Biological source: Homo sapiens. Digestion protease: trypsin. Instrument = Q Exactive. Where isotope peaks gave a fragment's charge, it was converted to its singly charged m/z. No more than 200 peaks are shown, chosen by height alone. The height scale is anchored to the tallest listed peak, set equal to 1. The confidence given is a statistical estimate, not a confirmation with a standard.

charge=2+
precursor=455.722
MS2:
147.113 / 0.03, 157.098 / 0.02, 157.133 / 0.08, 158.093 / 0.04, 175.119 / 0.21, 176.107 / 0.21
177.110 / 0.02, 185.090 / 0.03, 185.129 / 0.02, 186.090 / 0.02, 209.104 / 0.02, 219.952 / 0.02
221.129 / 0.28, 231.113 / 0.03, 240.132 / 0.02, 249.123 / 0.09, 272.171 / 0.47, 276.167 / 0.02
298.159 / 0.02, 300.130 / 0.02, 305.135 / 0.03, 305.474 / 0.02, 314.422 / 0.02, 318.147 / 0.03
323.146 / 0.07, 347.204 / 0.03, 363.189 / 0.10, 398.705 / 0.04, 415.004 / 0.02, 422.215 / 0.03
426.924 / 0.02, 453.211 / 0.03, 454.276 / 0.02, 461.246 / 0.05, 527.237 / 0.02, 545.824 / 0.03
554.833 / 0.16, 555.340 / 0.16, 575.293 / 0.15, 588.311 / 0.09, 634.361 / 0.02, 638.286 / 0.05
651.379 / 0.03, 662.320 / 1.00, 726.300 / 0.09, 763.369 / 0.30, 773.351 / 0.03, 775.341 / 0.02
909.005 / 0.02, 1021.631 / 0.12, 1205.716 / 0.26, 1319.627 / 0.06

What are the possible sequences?
FTSNNATR
Match confidence: very strong

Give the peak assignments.
mz,ion
158.09,y1-17
175.12,y1
221.13,a2
231.11,b2-18
249.12,b2
276.17,y2
300.13,NNA internal
318.15,b3-18
347.20,y3
461.25,y4
575.29,y5
662.32,y6
763.37,y7

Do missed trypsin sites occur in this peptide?
No, none.

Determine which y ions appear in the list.
y1, y2, y3, y4, y5, y6 and y7.

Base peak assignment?
At m/z 662.320: y6, corresponding to the last 6 residues (SNNATR), charge 1+.